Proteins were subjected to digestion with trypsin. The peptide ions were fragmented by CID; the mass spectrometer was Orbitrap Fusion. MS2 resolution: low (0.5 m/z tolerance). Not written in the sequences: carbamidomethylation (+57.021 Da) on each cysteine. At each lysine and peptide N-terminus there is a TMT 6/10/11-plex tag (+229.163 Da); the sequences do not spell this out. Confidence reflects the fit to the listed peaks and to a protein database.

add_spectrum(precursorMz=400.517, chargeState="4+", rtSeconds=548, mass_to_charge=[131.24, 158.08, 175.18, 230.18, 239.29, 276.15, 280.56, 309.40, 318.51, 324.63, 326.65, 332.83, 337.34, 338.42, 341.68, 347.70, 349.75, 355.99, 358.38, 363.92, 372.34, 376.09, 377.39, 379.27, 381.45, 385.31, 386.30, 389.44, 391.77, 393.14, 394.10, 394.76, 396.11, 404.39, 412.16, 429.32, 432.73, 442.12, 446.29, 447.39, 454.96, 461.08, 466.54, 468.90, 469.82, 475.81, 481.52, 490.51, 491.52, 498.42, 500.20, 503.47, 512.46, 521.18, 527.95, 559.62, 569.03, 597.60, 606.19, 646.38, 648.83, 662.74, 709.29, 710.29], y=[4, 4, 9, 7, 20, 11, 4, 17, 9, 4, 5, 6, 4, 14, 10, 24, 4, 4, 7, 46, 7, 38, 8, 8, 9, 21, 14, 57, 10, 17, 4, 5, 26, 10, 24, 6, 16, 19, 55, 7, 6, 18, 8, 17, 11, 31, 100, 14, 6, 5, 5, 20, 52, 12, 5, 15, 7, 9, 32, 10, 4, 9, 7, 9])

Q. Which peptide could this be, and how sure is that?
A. RKPLSLGITR (99%)

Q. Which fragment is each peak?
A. 175.18 [y1] | 276.15 [y2] | 280.56 [y5++] | 358.38 [a1] | 389.44 [y3] | 396.11 [prec-H2O++++] | 446.29 [y4] | 447.39 [y4 M+1] | 475.81 [b9+++] | 521.18 [b5++] | 559.62 [y5] | 606.19 [b7++] | 646.38 [y6] | 662.74 [b8++]

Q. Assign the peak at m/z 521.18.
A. Assignment for m/z 521.18: b5++, i.e. the first 5 residues (RKPLS), charge 2+.

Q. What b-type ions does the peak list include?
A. b5, b7, b8 and b9.